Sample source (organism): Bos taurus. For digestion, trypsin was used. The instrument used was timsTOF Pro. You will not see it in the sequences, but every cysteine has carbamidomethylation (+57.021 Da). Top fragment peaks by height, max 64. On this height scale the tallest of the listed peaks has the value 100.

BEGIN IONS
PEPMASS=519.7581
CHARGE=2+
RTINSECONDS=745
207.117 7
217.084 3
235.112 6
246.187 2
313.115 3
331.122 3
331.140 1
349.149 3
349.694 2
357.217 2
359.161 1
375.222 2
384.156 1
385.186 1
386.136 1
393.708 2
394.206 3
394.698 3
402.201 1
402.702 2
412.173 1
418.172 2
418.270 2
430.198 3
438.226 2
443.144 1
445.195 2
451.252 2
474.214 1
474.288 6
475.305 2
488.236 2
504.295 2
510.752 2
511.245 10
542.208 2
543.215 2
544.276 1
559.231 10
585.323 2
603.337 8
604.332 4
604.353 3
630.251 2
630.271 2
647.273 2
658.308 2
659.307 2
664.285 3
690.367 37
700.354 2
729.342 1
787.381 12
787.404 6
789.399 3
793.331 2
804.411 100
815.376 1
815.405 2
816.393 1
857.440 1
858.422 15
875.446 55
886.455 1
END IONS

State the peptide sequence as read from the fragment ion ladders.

Charge 2+ and m/z 519.7581 put the neutral mass of the precursor at 1037.502 Da.

y ions in order from the C-terminus, measured from water plus a proton (19.018):
y? 375.222: +356.204 = an unread stretch
y? 474.288: +99.066 = V
y? 603.337: +129.049 = E
y? 690.367: +87.030 = S
y? 804.411: +114.044 = N
y? 875.446: +71.035 = A
Remaining mass between the last y ion and MH+: 163.06 = Y

b fragments, read from the N-terminus, starting with one proton (1.007):
b2 235.112: +234.105 = a gap that may be A + Y, or F + S, or H + P (this step gives no order)
b3 349.149: +114.037 = N
b? 664.285: +315.136 = a gap that may be E + W (this step gives no order)
b? 793.331: +129.046 = E
Beyond the last b ion, up to the whole peptide (MH+, less water): 227.17 = a gap that may be K + V (this step gives no order)

That gives YANSEVE[227.17]; these steps do not settle the rest.

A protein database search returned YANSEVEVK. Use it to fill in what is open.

The gap of 227.17 is VK, calculated 227.163.
Its calculated mass is 1037.503 Da, and the precursor gives 1037.502.

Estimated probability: 0.99
Fragment assignments:
y3+	375.22
y4+	474.29
y5+	603.34
y6+	690.37
y7+	804.41
y7++	402.70
y8+	875.45
y8++	438.23
b2+	235.11
b3+	349.15
b6+	664.29
b7+	793.33
y3-H2O+	357.22
y5-H2O+	585.32
y7-NH3+	787.38
y7-H2O++	393.71
y8-H2O+	857.44
y8-NH3+	858.42
b3-H2O+	331.14
b4-H2O+	418.17
b6-NH3+	647.27
p-H2O++	510.75
p-NH3++	511.25
internal NSE-H2O	313.12
internal NSE	331.12
internal SEVE	445.20